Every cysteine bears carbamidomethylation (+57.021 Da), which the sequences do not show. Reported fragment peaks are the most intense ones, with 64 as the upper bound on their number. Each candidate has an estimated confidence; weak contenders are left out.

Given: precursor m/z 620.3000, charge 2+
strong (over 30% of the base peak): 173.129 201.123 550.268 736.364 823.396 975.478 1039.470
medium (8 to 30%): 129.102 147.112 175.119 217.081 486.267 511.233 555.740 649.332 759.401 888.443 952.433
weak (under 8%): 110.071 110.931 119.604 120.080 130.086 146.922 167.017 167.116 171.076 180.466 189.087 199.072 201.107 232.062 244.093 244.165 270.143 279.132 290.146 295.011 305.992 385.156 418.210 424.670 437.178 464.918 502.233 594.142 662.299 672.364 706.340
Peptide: SLSESSVIM[Oxidation]DR (confident)
Mods: oxidation on M9; Elemental formula: C49H86N14O21S; Mass error: +3.4 ppm; Intensity explained: 77%; Cleavages seen: 9 of 10; Measured neutral mass: 1238.585 Da; Residues whose order the peaks leave open: S1-L2
Fragment annotation:
a2	173.129
y1	175.119
internal-SE-CO	189.087
internal-SE-H2O	199.072
b2	201.123
internal-SE	217.081
b3-H2O	270.143
y2	290.146
y3	437.178
y4-CH4SO	486.267
y9-H2O++	511.233
y4	550.268
y5	649.332
y6-CH4SO	672.364
y6	736.364
y7-CH4SO	759.401
y7	823.396
y8-CH4SO	888.443
y8	952.433
y9-CH4SO	975.478
y9	1039.470

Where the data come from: Sample source (organism): Homo sapiens. Cleaved with trypsin. The fragments were produced by HCD.